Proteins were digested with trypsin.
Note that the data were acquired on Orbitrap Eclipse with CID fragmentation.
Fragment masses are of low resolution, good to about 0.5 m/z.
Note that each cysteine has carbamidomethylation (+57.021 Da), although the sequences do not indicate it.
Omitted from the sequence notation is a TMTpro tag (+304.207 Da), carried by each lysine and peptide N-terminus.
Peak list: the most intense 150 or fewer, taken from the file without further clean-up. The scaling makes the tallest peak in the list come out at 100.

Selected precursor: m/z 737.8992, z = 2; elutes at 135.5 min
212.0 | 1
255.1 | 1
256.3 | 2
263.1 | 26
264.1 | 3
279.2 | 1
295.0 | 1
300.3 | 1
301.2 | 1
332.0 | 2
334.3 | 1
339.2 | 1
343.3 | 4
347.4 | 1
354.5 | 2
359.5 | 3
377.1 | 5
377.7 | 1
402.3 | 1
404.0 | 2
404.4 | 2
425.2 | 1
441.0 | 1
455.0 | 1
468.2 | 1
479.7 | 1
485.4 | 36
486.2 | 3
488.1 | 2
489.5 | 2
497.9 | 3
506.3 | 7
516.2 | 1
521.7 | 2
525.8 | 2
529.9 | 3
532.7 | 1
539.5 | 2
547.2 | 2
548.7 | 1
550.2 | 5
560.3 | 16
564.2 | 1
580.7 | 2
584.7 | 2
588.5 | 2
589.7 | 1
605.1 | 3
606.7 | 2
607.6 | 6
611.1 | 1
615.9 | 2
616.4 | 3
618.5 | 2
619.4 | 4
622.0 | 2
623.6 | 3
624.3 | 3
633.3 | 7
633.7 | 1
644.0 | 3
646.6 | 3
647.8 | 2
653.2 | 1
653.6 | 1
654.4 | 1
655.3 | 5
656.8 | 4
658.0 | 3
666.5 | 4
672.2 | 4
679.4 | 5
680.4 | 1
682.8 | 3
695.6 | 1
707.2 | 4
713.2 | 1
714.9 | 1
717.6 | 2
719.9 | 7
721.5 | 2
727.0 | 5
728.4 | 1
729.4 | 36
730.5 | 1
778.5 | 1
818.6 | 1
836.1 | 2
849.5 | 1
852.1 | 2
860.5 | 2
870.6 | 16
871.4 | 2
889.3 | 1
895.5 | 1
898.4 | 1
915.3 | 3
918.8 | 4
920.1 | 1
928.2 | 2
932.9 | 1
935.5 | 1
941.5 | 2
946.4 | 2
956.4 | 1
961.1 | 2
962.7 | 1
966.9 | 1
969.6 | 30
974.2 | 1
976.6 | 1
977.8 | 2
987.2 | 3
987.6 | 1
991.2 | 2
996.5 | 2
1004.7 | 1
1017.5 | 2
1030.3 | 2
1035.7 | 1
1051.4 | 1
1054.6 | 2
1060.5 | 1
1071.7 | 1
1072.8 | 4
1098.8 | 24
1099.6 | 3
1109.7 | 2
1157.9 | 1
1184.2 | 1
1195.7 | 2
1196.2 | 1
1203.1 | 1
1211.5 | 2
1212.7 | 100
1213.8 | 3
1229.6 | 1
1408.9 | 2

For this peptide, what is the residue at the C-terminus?
Phenylalanine (F).

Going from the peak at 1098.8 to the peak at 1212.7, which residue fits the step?
gap=113.9; residue=asparagine (N); residue mass=114.0

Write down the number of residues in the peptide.
The peptide is 10 residues long.

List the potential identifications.
VGVFYVENPF
P(correct): 0.99

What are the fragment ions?
1212.7 -> b8; 969.6 -> b6; 263.1 -> y2; 1098.8 -> b7; 870.6 -> b5; 560.3 -> b3; 506.3 -> y4; 377.1 -> y3; 679.4 -> a4; 1213.8 -> b8 iso1; 915.3 -> y7; 871.4 -> b5 iso1; 996.5 -> y8-18

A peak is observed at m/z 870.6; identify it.
m/z 870.6: b5, the first 5 residues (VGVFY), charge 1+.